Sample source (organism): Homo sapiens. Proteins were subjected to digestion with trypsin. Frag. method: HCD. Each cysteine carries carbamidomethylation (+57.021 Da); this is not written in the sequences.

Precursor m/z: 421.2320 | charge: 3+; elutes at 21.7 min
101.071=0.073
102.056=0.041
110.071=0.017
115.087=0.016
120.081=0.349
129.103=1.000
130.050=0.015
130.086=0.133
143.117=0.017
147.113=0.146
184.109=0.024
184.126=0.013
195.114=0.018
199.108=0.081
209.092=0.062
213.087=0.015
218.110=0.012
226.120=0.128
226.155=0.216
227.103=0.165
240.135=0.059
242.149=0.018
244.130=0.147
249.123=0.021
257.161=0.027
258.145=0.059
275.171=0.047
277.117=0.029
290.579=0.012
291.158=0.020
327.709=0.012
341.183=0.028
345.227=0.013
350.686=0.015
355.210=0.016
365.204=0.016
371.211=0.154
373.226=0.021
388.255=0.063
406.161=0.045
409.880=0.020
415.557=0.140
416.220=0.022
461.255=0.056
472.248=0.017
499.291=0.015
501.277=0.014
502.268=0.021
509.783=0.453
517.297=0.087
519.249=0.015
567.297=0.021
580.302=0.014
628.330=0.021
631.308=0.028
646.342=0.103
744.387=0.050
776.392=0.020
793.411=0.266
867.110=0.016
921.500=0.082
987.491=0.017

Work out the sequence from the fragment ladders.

Precursor m/z = 421.2320, charge = 3+, neutral mass = 1260.674 Da.

Series: y; read from: C-terminus; start: water plus a proton (19.018):
y1 147.113: +128.095 = K
y2 275.171: +128.058 = Q
y3 388.255: +113.084 = L/I
y4 517.297: +129.042 = E
y5 646.342: +129.045 = E
y6 793.411: +147.069 = F
y7 921.500: +128.089 = K
From the end of the y ladder to the whole peptide (MH+): 340.18 = residues not identified by this step

The b series goes from the N-terminus, and its starting value is a proton (1.007):
b2 244.130: +243.123 = possibly D + K, or R + S (order not shown)
b3 341.183: +97.053 = P

These singly charged ions give only part of the sequence: {243.123}PKFEELQK. L = Leu or Ile.

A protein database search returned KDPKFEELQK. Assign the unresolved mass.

KD weighs 243.122, for the gap of 243.123.
Its calculated mass is 1260.671 Da, and the precursor gives 1260.674.

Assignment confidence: 99%
What each peak is:
129.103: y1-H2O
509.783: y8 2+
120.081: imm(F)
793.411: y6
226.155: int PK
227.103: b2-NH3
244.130: b2
147.113: y1
415.557: p-NH3 3+
130.086: y1-NH3
226.120: b2-H2O
646.342: y5
517.297: y4
921.500: y7
101.071: imm(Q)
388.255: y3
258.145: y2-NH3
461.255: y7 2+
275.171: y2
406.161: int FEE
102.056: imm(E)
277.117: int FE
631.308: int PKFEE
341.183: b3
257.161: y2-H2O
567.297: y9 2+
628.330: y5-H2O
373.226: int PKF
502.268: int PKFE
249.123: int FE-CO
776.392: y6-NH3
242.149: int LQ
213.087: int DP
499.291: y4-H2O
519.249: int FEEL